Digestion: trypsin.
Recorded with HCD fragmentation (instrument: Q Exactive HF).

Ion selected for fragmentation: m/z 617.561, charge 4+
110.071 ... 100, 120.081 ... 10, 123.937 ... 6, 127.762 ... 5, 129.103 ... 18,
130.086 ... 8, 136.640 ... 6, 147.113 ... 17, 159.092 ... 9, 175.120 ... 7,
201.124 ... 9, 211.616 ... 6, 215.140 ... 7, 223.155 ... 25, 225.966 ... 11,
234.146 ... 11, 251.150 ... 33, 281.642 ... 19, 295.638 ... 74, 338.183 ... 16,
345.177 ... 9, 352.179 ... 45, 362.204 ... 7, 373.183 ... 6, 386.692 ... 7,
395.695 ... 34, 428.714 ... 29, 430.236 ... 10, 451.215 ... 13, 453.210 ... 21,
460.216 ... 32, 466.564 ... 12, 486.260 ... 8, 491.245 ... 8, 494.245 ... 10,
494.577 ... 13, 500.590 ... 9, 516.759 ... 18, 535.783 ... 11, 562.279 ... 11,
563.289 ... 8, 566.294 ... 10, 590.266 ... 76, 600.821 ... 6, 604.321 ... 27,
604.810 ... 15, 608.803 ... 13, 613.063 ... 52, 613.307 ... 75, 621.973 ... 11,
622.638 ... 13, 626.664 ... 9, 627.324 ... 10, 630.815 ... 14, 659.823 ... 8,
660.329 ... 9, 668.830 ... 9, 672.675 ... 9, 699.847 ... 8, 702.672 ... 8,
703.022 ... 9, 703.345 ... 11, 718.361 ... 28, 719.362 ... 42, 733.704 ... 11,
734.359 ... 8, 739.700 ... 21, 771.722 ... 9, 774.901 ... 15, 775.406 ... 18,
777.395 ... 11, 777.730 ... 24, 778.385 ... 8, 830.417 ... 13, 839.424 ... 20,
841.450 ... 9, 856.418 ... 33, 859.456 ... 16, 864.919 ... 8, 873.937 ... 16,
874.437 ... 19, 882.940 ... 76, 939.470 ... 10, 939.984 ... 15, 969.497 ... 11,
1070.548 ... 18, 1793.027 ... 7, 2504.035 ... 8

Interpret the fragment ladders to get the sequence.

The neutral mass is 2466.215 Da for the 4+ precursor at m/z 617.561.

The y ions, taken from the C-terminus, build up from water plus a proton (19.018):
y1 147.113: +128.095 = K
y2 234.146: +87.033 = S
y3 362.204: +128.058 = Q
y4 491.245: +129.041 = E
y5 604.321: +113.076 = L/I
y6 719.362: +115.041 = D
y7 856.418: +137.056 = H
y8 969.497: +113.079 = L/I
y9 1070.548: +101.051 = T
Difference between MH+ and the last y ion: 1396.67 = a gap, not read here

The b series goes from the N-terminus, and its starting value is a proton (1.007):
b2 251.150: +250.143 = perhaps H + L/I (order unknown)
b3 338.183: +87.033 = S
b4 453.210: +115.027 = D
b5 590.266: +137.056 = H
b6 703.345: +113.079 = L/I

Across the two ladders, b 703.345 to the complement of y 1070.548: 694.34 = a gap, not read here

From these steps alone: <250.143>SDHL<694.34>TLHDLEQSK. Mass does not tell L from I, so L stands for either.

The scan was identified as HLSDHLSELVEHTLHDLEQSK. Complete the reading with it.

250.143: HL, 250.143 by calculation
694.34: SELVEH, 694.329 by calculation
Calculated mass 2466.214 Da; observed 2466.215 Da.

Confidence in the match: 99%
Peaks accounted for: 147.11: y1, 234.15: y2, 362.20: y3, 491.25: y4, 604.32: y5, 719.36: y6, 856.42: y7, 428.71: y7++, 969.50: y8, 1070.55: y9, 535.78: y9++, 668.83: y11++, 718.36: y12++, 774.90: y13++, 839.42: y14++, 882.94: y15++, 939.47: y16++, 626.66: y16+++, 739.70: y19+++, 777.40: y20+++, 251.15: b2, 338.18: b3, 453.21: b4, 590.27: b5, 295.64: b5++, 703.35: b6, 352.18: b6++, 395.70: b7++, 460.22: b8++, 516.76: b9++, 566.29: b10++, 630.82: b11++, 466.56: b12+++, 621.97: b16+++, 702.67: b18+++, 129.10: y1-H2O, 130.09: y1-NH3, 345.18: y3-NH3, 659.82: y11-H2O++, 830.42: y14-H2O++, 873.94: y15-H2O++, 874.44: y15-NH3++, 386.69: b7-H2O++, 451.22: b8-H2O++, 223.16: a2, 613.06: p-H2O++++, 613.31: p-NH3++++, 201.12: LS internal, 215.14: TL internal, 110.07: immonium H, 660.33: y11-H2O++ M+1, 775.41: y13++ M+1, 777.73: y20+++ M+1